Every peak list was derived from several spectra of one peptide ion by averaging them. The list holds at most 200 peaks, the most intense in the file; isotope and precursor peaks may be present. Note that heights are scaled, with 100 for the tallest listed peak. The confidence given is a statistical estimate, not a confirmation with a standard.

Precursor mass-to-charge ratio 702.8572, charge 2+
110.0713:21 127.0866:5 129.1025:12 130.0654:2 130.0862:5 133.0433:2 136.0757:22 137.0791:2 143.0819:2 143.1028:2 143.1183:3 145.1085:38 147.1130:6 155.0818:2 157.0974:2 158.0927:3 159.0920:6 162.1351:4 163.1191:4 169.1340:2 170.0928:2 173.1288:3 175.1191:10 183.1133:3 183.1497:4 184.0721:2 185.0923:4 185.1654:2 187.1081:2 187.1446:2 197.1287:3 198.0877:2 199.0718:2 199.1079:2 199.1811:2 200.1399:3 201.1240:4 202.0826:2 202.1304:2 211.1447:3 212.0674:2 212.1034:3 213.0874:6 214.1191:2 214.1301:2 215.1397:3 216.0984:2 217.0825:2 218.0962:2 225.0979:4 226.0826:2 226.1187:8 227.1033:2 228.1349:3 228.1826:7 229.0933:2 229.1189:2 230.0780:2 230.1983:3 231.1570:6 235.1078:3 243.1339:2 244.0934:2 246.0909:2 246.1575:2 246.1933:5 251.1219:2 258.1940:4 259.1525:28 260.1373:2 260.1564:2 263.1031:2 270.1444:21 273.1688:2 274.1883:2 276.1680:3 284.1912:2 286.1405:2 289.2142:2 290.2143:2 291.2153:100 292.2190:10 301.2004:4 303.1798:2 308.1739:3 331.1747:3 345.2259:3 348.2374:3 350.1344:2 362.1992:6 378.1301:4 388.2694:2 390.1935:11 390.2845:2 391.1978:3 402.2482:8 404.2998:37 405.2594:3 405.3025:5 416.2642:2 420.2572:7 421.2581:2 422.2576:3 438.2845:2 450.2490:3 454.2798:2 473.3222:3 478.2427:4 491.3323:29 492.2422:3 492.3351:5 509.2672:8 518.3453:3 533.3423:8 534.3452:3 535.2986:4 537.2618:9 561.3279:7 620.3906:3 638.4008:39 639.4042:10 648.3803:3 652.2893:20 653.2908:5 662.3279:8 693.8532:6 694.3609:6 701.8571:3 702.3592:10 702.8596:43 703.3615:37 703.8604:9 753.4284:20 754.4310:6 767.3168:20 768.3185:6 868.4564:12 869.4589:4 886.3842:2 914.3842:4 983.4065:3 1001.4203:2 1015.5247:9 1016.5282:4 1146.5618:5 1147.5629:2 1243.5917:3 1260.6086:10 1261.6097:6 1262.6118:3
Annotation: y1 at 291.22, y2 at 404.30, y3 at 491.33, y4 at 638.40, y5 at 753.43, y6 at 868.46, y7 at 1015.52, y8 at 1146.56, b1 at 259.15, b2 at 390.19, b3 at 537.26, b4 at 652.29, b5 at 767.32, b6 at 914.38, b7 at 1001.42, y1-NH3 at 274.19, y3-H2O at 473.32, y4-H2O at 620.39, b7-H2O at 983.41, a1 at 231.16, a2 at 362.20, a3 at 509.27, a6 at 886.38, prec-H2O++ at 693.85, prec++ at 702.86, int(SL-CO) at 173.13, int(SL-H2O) at 183.11, int(SL) at 201.12, int(FS) at 235.11, int(FD) at 263.10, int(DFS) at 350.13, int(FDD) at 378.13, tag ion at 145.11, b1 13C at 260.16, y1 13C at 292.22, b2 13C at 391.20, y2 13C at 405.30, y3 13C at 492.34, y4 13C at 639.40, b4 13C at 653.29, prec-H2O++ 13C at 694.36, prec++ 13C at 703.36, prec++ 13C2 at 703.86, y5 13C at 754.43, b5 13C at 768.32, y6 13C at 869.46, y7 13C at 1016.53, y8 13C at 1147.56
Peptide: (itraq4)-NMFDDFSLK(itraq4) [very high, 99%]
Molecular formula: C58[13C]6H97N13[15N]2O18S | Calculated mass: 1403.6999 Da | Matched intensity: 60% | Cleavages seen: 8 of 8

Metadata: Taxonomy: Plasmodium falciparum. Method used for fragmentation: HCD.